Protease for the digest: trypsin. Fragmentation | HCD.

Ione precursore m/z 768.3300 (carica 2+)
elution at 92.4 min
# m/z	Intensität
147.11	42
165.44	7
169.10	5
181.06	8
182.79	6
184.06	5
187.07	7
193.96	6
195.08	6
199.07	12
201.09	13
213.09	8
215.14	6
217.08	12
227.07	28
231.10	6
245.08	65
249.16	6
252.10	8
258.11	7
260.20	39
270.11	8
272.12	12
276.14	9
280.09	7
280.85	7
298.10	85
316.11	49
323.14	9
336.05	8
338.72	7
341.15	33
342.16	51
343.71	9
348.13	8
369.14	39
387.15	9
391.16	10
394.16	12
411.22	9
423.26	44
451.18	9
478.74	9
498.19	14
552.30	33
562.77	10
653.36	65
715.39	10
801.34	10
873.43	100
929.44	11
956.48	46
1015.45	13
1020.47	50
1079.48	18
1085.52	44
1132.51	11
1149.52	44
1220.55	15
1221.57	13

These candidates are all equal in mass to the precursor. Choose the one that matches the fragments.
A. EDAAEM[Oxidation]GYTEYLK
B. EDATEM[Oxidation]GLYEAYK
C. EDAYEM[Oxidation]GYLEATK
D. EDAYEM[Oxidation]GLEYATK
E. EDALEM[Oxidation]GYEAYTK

A = EDAAEM[Oxidation]GYTEYLK.

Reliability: 99%
Ion assignments: y1 = 147.11; y2 = 260.20; y3 = 423.26; y4 = 552.30; y5 = 653.36; y7 = 873.43; y8 = 1020.47; y9 = 1149.52; y10 = 1220.55; b2 = 245.08; b3 = 316.11; b4 = 387.15; y8-CH4SO = 956.48; y9-CH4SO = 1085.52; b2-H2O = 227.07; b3-H2O = 298.10; b4-H2O = 369.14; b5-H2O = 498.19; a2 = 217.08; internal DA = 187.07; internal AE = 201.09; internal TE-H2O = 213.09; internal TE = 231.10; internal DAA = 258.11; internal AAE = 272.12